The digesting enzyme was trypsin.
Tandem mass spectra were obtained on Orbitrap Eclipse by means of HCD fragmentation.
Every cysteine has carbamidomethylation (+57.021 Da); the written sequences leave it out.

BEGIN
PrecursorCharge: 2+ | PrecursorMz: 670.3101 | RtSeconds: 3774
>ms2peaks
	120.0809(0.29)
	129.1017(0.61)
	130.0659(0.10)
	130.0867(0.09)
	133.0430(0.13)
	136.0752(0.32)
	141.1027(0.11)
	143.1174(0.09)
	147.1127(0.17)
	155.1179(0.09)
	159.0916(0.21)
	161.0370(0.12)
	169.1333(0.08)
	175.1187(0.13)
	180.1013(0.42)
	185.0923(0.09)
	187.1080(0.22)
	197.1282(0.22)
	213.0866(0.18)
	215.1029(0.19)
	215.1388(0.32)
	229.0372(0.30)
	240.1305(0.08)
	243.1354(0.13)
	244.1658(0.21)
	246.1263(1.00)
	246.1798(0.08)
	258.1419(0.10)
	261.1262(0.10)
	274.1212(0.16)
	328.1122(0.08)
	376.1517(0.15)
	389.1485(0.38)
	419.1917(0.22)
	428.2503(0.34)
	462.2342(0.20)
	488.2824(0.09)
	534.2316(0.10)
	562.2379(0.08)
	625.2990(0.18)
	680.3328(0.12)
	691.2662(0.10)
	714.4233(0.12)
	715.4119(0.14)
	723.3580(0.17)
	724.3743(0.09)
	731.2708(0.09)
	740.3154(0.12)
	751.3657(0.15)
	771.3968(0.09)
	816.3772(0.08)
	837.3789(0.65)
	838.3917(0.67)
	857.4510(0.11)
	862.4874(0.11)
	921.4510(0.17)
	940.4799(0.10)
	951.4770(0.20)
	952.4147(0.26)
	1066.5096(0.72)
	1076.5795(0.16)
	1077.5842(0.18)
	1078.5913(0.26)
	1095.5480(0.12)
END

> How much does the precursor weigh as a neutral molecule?
Multiplying (m/z − 1.00728) by 2 gives a neutral mass of 1338.606 Da.

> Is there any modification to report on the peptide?
No reportable modification.

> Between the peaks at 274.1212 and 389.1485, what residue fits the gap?
Gap of 115.0273 observed, consistent with residue mass 115.0269 for aspartate (D).

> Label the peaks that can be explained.
147.1127 = y1+ | 246.1798 = y2+ | 680.3328 = y6+ | 751.3657 = y7+ | 838.3917 = y8+ | 951.4770 = y9+ | 1066.5096 = y10+ | 274.1212 = b2+ | 389.1485 = b3+ | 129.1017 = y1-H2O+ | 130.0867 = y1-NH3+ | 133.0430 = a1+ | 246.1263 = a2+

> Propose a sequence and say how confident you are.
CIDLSASTMDVK
Confidence: fairly confident

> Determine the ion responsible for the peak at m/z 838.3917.
m/z 838.3917 is labelled y8+, which refers to the last 8 residues (SASTMDVK), charge 1+.